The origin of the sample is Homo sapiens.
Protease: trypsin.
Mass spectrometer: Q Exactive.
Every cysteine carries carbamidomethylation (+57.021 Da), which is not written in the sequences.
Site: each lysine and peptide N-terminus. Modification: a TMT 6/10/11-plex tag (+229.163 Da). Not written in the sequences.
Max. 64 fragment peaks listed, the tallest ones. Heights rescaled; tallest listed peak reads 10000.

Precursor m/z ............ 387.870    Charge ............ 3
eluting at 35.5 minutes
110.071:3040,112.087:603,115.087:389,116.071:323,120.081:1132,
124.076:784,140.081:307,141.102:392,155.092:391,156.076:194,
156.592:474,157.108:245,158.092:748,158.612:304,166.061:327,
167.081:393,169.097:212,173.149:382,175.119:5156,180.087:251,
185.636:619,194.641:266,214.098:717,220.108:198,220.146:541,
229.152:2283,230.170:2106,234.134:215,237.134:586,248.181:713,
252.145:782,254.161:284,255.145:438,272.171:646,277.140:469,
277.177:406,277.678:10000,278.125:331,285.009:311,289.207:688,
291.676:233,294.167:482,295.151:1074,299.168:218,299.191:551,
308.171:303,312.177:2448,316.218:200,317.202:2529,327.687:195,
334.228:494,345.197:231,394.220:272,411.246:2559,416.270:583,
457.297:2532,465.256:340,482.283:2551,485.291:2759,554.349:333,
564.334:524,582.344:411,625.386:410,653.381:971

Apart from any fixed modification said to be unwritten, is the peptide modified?
Yes. Reportable: phosphorylation on S3.

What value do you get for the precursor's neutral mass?
Applying (m/z − 1.00728) × 3 yields 1160.588 Da.

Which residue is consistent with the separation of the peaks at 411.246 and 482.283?
The two peaks differ by 71.037; this matches alanine (A), residue mass 71.037.

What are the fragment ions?
| m/z | ion |
|---|---|
| 175.12 | y_1 |
| 110.07 | imm H |
| 485.29 | b_3-H3PO4 |
| 411.25 | y_3 |
| 482.28 | y_4 |
| 317.20 | b_1 |
| 312.18 | y_2 |
| 230.17 | cleaved tag |
| 295.15 | y_2-NH3 |
| 653.38 | b_5-H3PO4 |
| 158.09 | y_1-NH3 |
| 289.21 | a_1 |
| 112.09 | imm R-NH3 |
| 237.13 | internal VH |
| 416.27 | b_2 |
| 294.17 | y_2-H2O |
| 156.59 | y_2²⁺ |
| 582.34 | b_4-H3PO4 |
| 141.10 | internal PA-CO |
| 465.26 | y_4-NH3 |
| 308.17 | internal AVH |
| 394.22 | y_3-NH3 |
| 157.11 | y_1-H2O |
| 169.10 | internal PA |

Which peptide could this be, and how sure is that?
SVS[Phospho]PAVHR
Conf.: 99%

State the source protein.
DNA-binding protein RFX7 (RFX7, Q2KHR2), residues 1166 to 1173.

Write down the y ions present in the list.
y1, y2, y3 and y4.

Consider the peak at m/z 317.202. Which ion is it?
The ion observed at m/z 317.202 is b_1. It represents the first residue (S), charge 1+.

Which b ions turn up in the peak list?
b1 and b2.